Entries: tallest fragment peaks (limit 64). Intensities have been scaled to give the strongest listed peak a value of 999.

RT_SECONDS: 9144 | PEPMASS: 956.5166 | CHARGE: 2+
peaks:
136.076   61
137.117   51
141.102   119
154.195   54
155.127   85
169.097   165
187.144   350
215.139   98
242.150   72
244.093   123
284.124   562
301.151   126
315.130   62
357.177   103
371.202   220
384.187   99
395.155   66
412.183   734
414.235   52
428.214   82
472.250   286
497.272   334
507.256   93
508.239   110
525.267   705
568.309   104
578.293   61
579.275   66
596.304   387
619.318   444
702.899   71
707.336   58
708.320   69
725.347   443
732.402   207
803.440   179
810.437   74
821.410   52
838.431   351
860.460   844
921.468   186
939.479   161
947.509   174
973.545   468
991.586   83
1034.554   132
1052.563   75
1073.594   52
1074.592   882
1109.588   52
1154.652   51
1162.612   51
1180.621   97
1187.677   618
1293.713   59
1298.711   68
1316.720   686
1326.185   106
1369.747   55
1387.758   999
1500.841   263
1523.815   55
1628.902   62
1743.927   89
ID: PADQLAELTLGAIFTSEK(+8)
Reliability: near certain
PTMs: a heavy SILAC label on K18
Elemental formula: C79[13C]6H138N18[15N]2O29
Error: +5.5 ppm
Share of listed intensity explained: 95%
Bonds covered: 15 of 17
From protein: Asparagine--tRNA ligase, cytoplasmic (AsnRS, Q9V434)
Position in protein: 2-19
Fragment assignments: 137.117 y(1)-H2O; 141.102 a(2); 155.127 y(1); 169.097 b(2); 187.144 internal-LT-CO; 215.139 internal-LT; 242.150 internal-QL; 244.093 internal-DQ; 284.124 b(3); 315.130 internal-ADQ; 357.177 internal-DQL; 371.202 y(3); 384.187 a(4); 395.155 b(4)-NH3; 412.183 b(4); 428.214 internal-ADQL; 472.250 y(4); 497.272 a(5); 507.256 b(5)-H2O; 508.239 b(5)-NH3; 525.267 b(5); 568.309 a(6); 578.293 b(6)-H2O; 579.275 b(6)-NH3; 596.304 b(6); 619.318 y(5); 707.336 b(7)-H2O; 708.320 b(7)-NH3; 725.347 b(7); 732.402 y(6); 803.440 y(7); 810.437 a(8); 821.410 b(8)-NH3; 838.431 b(8); 860.460 y(8); 921.468 b(9)-H2O; 939.479 b(9); 947.509 p-H2O 2+; 973.545 y(9); 1034.554 b(10)-H2O; 1052.563 b(10); 1074.592 y(10); 1109.588 b(11); 1162.612 b(12)-H2O; 1180.621 b(12); 1187.677 y(11); 1293.713 b(13); 1298.711 y(12)-H2O; 1316.720 y(12); 1369.747 y(13)-H2O; 1387.758 y(13); 1500.841 y(14); 1523.815 b(15)-H2O; 1628.902 y(15); 1743.927 y(16)

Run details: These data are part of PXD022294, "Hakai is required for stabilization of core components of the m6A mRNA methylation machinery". Taxonomy: Drosophila melanogaster. The enzyme used for digestion was trypsin. The peptide ions were fragmented by HCD; the mass spectrometer was Q Exactive Plus.